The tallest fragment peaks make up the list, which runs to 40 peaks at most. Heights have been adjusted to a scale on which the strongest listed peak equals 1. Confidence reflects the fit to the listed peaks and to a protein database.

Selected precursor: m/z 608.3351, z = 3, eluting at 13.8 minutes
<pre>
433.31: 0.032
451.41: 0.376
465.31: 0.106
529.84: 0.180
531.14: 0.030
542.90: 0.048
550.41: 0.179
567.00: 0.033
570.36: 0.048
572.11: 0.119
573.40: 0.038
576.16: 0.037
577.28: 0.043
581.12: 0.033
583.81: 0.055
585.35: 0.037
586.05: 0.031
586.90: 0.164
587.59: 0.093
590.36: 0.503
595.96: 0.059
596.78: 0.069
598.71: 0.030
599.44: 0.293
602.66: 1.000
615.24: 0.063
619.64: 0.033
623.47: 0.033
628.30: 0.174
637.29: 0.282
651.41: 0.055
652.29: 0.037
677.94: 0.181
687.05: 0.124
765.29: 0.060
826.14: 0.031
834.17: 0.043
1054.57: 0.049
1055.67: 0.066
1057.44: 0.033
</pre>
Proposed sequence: (tmtpro)-QHSSGQENTVK(tmtpro) - 99%
Calculated mass: 1821.9830 Da | Precursor mass error: +0.2 ppm | Share of listed intensity explained: 60% | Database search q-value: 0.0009 | Source protein: Zinc finger protein Rlf (RLF, Q13129) | Species: Homo sapiens | Order not fixed by the main ion series: Q1-H2, S4-Q6
Annotation:
| m/z | ion |
|---|---|
| 451.41 | y1+ |
| 550.41 | y2+ |
| 651.41 | y3+ |
| 583.81 | y8++ |
| 570.36 | b2+ |
| 465.31 | b6++ |
| 529.84 | b7++ |
| 586.90 | b8++ |
| 637.29 | b9++ |
| 628.30 | b9-H2O++ |
| 677.94 | b10-H2O++ |
| 687.05 | b10++ or y10-H2O++ |
| 602.66 | precursor-H2O+++ |

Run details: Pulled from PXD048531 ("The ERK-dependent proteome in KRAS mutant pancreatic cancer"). Taxon: Homo sapiens. Sample details: material: cultured cells; health: pancreatic ductal adenocarcinoma (KRAS mutant); extract: total peptides (global proteome); multiplexed conditions: SCH772984 1 uM vs vehicle (DMSO), 1 h and 24 h; fraction: 16. Protease: trypsin. Fragmentation was carried out by CID, with Orbitrap Fusion Lumos as the instrument. Fragment tolerance: 0.5 m/z.